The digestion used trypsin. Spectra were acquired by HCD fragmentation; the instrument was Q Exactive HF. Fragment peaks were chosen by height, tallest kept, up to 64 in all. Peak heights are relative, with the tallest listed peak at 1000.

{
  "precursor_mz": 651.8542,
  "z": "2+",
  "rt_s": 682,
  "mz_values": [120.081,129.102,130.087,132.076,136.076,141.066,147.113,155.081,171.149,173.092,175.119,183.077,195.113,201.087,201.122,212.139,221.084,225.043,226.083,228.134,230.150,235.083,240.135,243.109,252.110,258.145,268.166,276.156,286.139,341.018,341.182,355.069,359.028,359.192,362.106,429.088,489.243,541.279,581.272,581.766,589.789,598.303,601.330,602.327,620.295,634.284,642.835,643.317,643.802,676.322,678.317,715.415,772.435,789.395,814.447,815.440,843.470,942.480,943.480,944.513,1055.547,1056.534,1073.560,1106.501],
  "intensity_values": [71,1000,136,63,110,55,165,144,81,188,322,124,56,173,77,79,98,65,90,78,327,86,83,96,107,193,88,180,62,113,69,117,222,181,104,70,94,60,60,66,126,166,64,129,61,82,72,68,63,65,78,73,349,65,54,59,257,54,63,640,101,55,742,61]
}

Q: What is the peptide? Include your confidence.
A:
1) TKETAGLINAER [99%]

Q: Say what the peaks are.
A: [(175.119, "y1"), (212.139, "b2-H2O"), (230.150, "b2"), (286.139, "b6-NH3++"), (341.182, "b3-H2O"), (359.192, "b3"), (489.243, "y4"), (601.330, "y11++"), (602.327, "y5"), (715.415, "y6"), (772.435, "y7"), (843.470, "y8"), (944.513, "y9"), (1055.547, "y10-H2O"), (1056.534, "y10-NH3"), (1073.560, "y10")]

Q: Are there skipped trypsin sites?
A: The count is 1, after K2.

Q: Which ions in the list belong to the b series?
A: b2 and b3.